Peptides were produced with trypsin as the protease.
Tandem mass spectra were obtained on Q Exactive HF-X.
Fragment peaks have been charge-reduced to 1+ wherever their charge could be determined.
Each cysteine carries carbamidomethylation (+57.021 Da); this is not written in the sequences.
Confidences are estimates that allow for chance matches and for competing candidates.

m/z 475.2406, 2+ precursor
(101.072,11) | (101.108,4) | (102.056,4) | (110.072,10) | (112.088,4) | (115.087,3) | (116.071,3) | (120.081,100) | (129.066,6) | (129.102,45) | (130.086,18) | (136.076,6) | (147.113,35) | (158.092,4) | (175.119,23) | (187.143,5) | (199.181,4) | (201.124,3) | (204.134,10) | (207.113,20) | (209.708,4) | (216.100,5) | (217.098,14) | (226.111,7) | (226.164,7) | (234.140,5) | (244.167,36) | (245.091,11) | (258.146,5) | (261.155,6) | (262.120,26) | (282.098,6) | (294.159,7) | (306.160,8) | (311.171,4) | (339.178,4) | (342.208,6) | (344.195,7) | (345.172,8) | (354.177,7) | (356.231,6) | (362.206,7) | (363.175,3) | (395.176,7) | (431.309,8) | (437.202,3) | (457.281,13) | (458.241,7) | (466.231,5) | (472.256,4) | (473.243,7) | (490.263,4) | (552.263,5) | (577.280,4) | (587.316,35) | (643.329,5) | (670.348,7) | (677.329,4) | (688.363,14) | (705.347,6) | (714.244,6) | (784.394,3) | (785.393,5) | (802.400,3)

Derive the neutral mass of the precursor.
Applying (m/z − 1.00728) × 2 yields 948.467 Da.

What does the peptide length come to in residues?
Length: 8 residues.

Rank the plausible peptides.
FNTPQQSK 99%

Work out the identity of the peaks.
101.072 imm. Q | 101.108 imm. K | 120.081 imm. F | 129.102 y1-H2O | 130.086 y1-NH3 | 147.113 y1 | 216.100 int NT | 245.091 b2-NH3 | 262.120 b2 | 294.159 y5²⁺ | 344.195 y3-H2O | 354.177 int PQQ | 362.206 y3 | 466.231 p-H2O²⁺ | 472.256 y4-H2O | 473.243 y4-NH3 | 490.263 y4 | 587.316 y5 | 670.348 y6-H2O | 688.363 y6 | 784.394 y7-H2O | 802.400 y7